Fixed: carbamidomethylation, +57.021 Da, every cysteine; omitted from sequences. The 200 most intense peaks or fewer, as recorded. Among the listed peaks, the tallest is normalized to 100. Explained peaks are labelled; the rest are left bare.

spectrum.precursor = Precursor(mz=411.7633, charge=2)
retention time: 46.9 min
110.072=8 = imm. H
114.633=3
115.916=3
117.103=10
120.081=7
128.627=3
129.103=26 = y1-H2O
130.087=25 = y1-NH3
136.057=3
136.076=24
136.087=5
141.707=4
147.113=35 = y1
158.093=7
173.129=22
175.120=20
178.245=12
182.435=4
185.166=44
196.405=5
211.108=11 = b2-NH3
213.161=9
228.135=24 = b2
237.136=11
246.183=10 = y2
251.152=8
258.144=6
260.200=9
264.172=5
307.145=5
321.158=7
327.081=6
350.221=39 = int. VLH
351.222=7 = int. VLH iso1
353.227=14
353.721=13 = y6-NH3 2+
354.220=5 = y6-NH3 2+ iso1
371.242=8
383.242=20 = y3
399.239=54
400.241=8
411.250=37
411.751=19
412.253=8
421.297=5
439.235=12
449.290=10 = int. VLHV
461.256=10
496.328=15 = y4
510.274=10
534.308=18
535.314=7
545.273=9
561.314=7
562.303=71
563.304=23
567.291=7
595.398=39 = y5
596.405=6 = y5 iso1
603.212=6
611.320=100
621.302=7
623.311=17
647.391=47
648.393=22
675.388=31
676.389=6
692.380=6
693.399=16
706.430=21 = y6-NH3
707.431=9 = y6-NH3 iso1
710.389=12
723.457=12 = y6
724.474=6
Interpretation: VQVLHVK 0.99
Monoisotopic mass: 821.5123 Da; Precursor mass error: -0.3 ppm; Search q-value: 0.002; Source protein: Pre-mRNA-processing factor 19 (prp-19, Q10051); Location: 445-451; Measured neutral mass: 821.512 Da; Residues whose order the peaks leave open: none
Apparently also in the isolation window: LVTATYR, 2+, precursor 412.24. Ions: y1 = 175.120 | b2 = 213.161 | y3 = 439.235 | y4 = 510.274 | y5 = 611.320 | y6 = 710.389

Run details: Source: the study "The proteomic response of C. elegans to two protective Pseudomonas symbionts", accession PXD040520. Sampled organism(s): Caenorhabditis elegans. Sample conditions: material: whole body; genotype: wild type; treatment: Pseudomonas lurida MYb11; time: 12 h post L4 (young adult); medium: peptone-free medium plates. Proteolysis was carried out with trypsin. Tandem mass spectra were obtained on Orbitrap Fusion Lumos by means of HCD fragmentation.